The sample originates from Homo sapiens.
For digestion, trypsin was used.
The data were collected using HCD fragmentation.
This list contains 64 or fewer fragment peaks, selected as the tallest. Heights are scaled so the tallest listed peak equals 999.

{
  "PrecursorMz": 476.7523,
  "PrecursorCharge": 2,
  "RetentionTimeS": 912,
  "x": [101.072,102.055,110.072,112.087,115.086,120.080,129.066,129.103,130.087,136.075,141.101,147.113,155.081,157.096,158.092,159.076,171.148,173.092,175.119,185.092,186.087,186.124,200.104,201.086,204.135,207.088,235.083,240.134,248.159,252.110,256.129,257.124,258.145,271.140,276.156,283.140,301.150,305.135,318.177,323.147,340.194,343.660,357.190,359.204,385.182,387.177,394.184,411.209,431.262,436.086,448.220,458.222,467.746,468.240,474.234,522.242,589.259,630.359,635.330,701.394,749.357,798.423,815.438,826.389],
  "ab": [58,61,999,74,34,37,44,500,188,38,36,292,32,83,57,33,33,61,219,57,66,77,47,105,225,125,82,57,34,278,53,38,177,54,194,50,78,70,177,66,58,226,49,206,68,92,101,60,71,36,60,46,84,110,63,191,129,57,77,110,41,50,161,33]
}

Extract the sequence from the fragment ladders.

Charge 2+ and m/z 476.7523 put the neutral mass of the precursor at 951.490 Da.

From the C-terminus, the y series, with water plus one proton (19.018) as its origin:
y1 147.113: +128.095 = K
y2 204.135: +57.022 = G
y3 318.177: +114.042 = N
y4 431.262: +113.085 = L/I
y6 630.359: +199.097 = a gap, perhaps A + Q
y7 701.394: +71.035 = A
y8 815.438: +114.044 = N
Mass difference, last y ion to MH+: 137.06 = H

Reading from the N-terminal end, the b series starts at a proton (1.007):
b2 252.110: +251.103 = a gap, perhaps H + N
b3 323.147: +71.037 = A
b4 394.184: +71.037 = A
b5 522.242: +128.058 = Q
b6 635.330: +113.088 = L/I
Delta mass, final b ion to full peptide (MH+ minus water): 299.16 = a gap, perhaps L/I + W

Answer: the peptide is HNAAQINGK, with calculated mass 951.489 Da. The steps do not tell L from I, so the letters chosen there are not shown by the ladders.

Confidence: 99%
Ions assigned: 101.072 immonium Q, 110.072 immonium H, 129.103 y1-H2O, 130.087 y1-NH3, 147.113 y1, 158.092 int NA-CO, 186.087 int NA, 186.124 y2-H2O, 200.104 int AQ, 204.135 y2, 235.083 b2-NH3, 252.110 b2, 257.124 int NAA, 271.140 int AAQ, 301.150 y3-NH3, 305.135 b3-H2O, 318.177 y3, 323.147 b3, 385.182 int NAAQ, 394.184 b4, 431.262 y4, 467.746 precursor-H2O(2+), 468.240 precursor-NH3(2+), 522.242 b5, 630.359 y6, 635.330 b6, 701.394 y7, 815.438 y8